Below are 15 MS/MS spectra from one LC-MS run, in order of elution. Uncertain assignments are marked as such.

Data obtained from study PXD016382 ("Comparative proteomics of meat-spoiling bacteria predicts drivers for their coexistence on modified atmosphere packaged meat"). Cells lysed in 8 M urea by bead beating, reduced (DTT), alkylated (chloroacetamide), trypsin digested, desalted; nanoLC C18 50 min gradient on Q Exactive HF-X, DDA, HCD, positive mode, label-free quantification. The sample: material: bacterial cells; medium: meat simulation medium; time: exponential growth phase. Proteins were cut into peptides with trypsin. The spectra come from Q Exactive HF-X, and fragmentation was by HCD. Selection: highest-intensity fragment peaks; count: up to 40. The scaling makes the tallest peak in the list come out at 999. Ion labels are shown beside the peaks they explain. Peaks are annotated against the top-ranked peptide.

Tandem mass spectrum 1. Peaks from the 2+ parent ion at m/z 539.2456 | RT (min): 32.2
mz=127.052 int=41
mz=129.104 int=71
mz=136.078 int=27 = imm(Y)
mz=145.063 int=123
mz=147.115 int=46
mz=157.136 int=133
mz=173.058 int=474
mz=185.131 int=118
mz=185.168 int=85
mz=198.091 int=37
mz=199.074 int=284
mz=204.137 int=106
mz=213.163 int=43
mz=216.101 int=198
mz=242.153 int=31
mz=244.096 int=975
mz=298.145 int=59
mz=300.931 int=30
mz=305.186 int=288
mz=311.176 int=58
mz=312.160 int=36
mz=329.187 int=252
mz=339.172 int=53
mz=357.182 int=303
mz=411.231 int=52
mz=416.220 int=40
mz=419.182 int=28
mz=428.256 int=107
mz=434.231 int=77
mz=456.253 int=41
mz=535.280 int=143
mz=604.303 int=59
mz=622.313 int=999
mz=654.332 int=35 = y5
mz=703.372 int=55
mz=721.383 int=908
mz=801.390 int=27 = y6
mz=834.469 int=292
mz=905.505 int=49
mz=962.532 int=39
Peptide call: M(ox)EFSYQTR
Assignment confidence: probable, 90%

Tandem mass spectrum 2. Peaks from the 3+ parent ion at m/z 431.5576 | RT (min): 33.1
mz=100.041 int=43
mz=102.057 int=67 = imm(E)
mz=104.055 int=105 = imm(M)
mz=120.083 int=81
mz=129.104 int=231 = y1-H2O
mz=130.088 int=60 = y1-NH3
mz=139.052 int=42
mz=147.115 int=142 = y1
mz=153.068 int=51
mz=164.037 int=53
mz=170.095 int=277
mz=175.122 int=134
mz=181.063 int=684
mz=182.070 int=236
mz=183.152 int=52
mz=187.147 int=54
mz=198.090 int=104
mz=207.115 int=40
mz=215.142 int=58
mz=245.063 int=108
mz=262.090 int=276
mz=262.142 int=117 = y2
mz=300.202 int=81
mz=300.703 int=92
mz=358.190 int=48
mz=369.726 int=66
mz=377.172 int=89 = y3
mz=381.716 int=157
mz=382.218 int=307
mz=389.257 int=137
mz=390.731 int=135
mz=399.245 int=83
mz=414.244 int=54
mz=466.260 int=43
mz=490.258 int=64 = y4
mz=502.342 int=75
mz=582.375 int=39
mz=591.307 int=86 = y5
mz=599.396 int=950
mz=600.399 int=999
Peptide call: IKAEEMTIDDK
Assignment confidence: probable, 90%

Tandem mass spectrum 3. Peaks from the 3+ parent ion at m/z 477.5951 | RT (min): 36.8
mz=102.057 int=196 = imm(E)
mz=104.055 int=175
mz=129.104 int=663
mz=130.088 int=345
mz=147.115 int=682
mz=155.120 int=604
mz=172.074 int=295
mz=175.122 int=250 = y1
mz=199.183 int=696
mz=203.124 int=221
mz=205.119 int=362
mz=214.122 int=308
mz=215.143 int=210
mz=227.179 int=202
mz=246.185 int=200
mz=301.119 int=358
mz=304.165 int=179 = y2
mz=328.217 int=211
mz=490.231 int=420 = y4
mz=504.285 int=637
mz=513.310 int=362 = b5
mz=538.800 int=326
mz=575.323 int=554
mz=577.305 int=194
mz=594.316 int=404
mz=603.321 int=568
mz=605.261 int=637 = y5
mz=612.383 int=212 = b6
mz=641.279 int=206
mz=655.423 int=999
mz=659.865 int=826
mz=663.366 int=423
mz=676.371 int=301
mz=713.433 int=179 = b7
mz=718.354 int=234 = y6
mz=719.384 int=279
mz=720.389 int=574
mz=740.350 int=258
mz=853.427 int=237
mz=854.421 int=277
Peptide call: KGEVVVTLDGEER
Assignment confidence: probable, 90%

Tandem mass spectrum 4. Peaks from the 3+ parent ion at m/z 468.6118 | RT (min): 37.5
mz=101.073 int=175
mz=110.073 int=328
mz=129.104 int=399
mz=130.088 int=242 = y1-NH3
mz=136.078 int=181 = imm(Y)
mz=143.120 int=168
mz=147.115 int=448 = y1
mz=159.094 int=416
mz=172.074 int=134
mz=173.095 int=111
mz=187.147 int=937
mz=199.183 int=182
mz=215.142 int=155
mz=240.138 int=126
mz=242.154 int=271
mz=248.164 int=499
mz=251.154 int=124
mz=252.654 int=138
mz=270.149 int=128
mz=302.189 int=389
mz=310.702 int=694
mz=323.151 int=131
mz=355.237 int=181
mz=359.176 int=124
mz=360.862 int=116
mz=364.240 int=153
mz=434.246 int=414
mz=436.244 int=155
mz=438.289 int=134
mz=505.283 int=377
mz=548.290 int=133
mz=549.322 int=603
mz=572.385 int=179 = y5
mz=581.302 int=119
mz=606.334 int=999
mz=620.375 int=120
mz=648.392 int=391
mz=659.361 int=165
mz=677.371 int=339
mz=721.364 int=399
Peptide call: KAYNQQVLAQLK
Assignment confidence: uncertain, 60%
Competing matches: other - uncertain, 40%

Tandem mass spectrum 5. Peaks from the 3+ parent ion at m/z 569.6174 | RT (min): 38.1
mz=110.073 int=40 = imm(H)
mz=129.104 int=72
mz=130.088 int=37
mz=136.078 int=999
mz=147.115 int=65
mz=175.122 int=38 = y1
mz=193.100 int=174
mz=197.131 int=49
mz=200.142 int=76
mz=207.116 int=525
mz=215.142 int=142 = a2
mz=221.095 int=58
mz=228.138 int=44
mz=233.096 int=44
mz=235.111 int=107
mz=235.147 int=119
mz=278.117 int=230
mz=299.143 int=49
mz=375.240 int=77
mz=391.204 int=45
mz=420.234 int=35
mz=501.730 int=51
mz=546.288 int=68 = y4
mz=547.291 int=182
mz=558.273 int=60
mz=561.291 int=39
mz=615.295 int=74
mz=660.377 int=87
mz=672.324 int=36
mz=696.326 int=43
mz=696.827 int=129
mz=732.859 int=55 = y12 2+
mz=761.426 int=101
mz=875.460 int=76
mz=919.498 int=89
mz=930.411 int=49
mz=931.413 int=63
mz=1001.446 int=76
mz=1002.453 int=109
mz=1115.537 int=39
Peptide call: EITSMKDNELSHFR
Assignment confidence: uncertain, 60%
Competing matches: other - uncertain, 40%

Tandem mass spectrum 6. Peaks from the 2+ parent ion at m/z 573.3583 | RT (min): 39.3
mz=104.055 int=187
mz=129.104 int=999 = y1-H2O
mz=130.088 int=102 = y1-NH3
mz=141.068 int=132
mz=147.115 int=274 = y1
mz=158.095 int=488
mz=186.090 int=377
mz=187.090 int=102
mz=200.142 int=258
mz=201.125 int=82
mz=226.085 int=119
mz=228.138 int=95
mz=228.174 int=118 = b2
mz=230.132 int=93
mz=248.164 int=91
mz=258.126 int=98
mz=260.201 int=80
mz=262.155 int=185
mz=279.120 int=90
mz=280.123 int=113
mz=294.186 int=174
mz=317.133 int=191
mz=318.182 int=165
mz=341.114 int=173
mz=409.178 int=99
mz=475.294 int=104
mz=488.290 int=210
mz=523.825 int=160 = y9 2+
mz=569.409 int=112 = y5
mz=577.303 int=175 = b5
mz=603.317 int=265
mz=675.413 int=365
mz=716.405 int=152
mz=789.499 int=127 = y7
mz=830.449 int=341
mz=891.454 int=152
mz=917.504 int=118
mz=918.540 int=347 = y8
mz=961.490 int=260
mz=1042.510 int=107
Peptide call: VKEGYPLLVK
Assignment confidence: secure, 99%
Likely also present: NAMNIDGLGNK, charge 2, m/z 573.79; its peaks: b2 186.090, b3 317.133, y3 318.182, y5 488.290, y6 603.317, y7 716.405, y8 830.449, y9 961.490

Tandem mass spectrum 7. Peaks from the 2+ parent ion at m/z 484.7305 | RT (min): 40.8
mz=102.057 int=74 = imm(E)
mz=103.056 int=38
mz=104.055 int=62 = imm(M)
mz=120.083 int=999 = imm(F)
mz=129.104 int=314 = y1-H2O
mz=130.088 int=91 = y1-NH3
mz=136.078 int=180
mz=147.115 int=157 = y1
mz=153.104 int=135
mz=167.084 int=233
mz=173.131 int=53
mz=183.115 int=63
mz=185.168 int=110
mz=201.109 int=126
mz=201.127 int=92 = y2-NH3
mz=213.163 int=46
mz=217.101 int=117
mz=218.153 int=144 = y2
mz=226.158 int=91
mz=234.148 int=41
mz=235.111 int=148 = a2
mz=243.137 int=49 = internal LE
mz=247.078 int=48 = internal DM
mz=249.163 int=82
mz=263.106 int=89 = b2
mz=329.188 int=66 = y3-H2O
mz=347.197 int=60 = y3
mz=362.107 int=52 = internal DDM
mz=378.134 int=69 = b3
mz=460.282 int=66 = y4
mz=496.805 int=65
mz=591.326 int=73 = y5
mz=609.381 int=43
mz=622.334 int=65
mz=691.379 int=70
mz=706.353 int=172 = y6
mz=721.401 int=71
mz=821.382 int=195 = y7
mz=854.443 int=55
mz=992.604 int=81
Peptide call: FDDMLEAK
Assignment confidence: secure, 99%

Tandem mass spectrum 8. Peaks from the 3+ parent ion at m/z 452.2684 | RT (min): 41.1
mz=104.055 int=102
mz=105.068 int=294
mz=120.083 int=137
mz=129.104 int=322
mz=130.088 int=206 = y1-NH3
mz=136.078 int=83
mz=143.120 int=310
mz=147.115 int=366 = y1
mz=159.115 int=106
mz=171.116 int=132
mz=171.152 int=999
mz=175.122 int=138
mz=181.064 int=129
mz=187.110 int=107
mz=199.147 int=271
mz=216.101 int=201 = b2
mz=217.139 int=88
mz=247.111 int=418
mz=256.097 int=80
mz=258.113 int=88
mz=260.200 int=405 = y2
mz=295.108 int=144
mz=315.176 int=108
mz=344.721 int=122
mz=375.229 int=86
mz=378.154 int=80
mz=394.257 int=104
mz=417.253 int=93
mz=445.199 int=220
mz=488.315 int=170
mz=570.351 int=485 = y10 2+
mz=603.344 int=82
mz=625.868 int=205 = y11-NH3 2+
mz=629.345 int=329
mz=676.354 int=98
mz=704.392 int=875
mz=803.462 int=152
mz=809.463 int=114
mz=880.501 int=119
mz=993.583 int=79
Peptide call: SQAERPLIEALK
Assignment confidence: probable, 90%

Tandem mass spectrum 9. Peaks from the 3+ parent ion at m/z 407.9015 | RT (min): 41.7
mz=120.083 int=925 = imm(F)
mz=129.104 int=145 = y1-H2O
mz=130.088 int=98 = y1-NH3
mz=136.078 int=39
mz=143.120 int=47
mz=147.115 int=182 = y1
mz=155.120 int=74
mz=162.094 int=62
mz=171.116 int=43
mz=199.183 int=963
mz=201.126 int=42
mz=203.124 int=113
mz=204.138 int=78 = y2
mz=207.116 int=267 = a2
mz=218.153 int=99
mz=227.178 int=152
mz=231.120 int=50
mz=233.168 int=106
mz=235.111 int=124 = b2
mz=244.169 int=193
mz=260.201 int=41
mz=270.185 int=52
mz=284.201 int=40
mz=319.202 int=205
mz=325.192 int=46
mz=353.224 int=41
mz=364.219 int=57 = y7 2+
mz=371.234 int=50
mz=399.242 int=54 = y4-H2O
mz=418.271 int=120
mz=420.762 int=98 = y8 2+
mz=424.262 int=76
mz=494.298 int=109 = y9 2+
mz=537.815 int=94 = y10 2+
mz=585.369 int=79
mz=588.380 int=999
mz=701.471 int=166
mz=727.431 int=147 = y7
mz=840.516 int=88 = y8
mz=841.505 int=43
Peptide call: FSFIGRPNVGK
Assignment confidence: secure, 99%

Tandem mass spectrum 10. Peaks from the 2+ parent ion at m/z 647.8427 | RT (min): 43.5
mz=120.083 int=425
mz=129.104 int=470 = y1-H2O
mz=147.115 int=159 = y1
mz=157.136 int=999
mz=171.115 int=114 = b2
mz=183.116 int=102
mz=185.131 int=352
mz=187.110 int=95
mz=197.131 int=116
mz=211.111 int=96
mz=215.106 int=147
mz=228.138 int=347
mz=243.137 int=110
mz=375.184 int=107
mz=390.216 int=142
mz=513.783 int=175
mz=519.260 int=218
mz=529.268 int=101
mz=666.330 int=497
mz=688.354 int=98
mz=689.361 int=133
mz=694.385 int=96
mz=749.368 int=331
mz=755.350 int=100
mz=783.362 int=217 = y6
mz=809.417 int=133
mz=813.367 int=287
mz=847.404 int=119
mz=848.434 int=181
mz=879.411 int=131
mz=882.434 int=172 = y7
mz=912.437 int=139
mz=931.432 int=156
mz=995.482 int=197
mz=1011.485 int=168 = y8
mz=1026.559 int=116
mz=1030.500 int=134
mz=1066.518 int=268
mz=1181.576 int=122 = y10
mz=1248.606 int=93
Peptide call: LGLEVYEDQTK
Assignment confidence: probable, 90%
Likely also present: AIADMKDGEVVM(ox)FENTR, charge 3, m/z 647.98; its peaks: b2 185.131, y3 390.216, y4 519.260, y5 666.330, y6 813.367, y7 912.437, b9 931.432, b10 1030.500

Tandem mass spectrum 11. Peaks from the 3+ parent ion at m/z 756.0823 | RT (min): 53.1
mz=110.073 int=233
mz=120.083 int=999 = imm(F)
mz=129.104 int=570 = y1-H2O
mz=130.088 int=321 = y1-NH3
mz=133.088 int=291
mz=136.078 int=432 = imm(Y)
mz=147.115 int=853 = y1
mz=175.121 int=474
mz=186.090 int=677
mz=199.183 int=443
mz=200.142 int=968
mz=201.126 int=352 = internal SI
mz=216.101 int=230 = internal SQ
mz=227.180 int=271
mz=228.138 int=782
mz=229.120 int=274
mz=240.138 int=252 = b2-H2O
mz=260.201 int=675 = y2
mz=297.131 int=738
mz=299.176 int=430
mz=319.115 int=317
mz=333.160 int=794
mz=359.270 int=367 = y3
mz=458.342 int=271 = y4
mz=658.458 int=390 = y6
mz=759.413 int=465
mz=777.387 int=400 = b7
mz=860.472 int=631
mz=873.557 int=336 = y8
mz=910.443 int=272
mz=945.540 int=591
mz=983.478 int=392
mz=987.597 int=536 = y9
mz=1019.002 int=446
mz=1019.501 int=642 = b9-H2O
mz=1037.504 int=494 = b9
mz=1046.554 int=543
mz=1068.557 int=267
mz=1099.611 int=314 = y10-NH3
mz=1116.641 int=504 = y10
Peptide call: EKVAFSDPYLENSQSIVVLK
Assignment confidence: secure, 99%

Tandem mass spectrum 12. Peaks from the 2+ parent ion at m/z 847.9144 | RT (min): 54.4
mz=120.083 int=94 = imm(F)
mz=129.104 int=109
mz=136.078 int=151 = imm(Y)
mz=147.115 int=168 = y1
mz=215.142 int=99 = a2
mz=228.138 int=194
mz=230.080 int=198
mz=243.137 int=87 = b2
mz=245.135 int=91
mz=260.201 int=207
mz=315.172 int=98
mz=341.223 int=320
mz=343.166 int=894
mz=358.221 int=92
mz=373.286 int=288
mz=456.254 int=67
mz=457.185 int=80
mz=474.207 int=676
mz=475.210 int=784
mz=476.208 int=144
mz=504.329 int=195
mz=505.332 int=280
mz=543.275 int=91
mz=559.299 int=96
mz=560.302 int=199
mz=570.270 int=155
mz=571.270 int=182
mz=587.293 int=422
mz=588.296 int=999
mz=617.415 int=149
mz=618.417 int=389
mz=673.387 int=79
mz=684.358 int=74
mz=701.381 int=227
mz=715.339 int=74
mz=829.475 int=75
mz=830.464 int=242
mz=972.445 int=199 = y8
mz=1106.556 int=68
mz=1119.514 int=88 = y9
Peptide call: LEGYLFPATYDYDK
Assignment confidence: probable, 90%

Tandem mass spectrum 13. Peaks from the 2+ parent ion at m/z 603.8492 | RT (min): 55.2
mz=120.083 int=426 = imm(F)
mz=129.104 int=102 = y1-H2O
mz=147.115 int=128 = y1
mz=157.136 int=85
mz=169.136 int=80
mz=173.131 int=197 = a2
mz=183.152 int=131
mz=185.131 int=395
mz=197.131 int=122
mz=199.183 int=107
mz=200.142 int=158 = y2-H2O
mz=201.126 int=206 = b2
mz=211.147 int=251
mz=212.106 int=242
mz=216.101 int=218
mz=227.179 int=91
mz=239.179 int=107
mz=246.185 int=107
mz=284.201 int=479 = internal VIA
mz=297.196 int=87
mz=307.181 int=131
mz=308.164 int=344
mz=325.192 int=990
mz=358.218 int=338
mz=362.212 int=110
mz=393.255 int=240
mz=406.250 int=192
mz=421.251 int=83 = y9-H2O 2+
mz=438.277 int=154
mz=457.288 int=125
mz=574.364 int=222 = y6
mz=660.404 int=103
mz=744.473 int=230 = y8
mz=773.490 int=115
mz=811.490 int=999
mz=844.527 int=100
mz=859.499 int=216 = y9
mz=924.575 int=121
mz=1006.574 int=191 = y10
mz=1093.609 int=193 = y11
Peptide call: ISFDGLGSVIAK
Assignment confidence: secure, 99%

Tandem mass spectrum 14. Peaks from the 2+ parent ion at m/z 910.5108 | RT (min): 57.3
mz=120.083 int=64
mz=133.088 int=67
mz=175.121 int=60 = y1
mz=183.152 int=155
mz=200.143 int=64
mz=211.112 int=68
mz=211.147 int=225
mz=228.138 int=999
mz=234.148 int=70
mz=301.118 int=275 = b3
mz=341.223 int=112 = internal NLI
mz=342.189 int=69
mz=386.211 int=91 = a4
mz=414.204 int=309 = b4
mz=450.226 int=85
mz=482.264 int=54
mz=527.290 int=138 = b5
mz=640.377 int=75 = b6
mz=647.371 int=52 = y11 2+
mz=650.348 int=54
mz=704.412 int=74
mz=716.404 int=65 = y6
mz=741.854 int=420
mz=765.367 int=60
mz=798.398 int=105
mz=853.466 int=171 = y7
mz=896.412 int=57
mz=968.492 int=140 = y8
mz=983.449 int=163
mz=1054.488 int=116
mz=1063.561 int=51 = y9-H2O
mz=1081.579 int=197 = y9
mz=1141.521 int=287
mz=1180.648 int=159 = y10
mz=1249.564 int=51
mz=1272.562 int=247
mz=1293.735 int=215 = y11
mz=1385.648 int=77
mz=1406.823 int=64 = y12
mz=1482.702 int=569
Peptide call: DANLILVLDHGEIIER
Assignment confidence: secure, 99%

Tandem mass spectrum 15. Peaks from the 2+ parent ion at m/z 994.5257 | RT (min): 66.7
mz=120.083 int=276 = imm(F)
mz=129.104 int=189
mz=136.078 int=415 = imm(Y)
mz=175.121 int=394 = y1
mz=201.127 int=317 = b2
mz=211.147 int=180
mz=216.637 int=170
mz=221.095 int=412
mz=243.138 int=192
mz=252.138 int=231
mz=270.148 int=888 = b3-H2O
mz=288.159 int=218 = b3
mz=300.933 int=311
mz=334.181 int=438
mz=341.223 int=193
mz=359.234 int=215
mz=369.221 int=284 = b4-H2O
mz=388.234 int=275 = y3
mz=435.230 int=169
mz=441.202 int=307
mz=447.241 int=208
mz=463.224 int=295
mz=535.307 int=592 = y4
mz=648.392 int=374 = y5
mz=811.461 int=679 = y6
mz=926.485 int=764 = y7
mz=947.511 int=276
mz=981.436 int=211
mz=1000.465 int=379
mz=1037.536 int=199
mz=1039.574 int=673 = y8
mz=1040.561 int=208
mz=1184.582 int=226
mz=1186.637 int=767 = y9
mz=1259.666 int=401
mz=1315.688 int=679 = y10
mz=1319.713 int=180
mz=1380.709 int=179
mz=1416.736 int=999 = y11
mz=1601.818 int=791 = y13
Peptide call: ISSVGQTEFLDYLFNVR
Assignment confidence: secure, 99%
Likely also present: YGIEPLVTINHFDTPVALFENYGGWK, charge 3, m/z 994.18; its peaks: b2 221.095, b3 334.181, y4 447.241, b4 463.224, y8 1000.465, y12 1380.709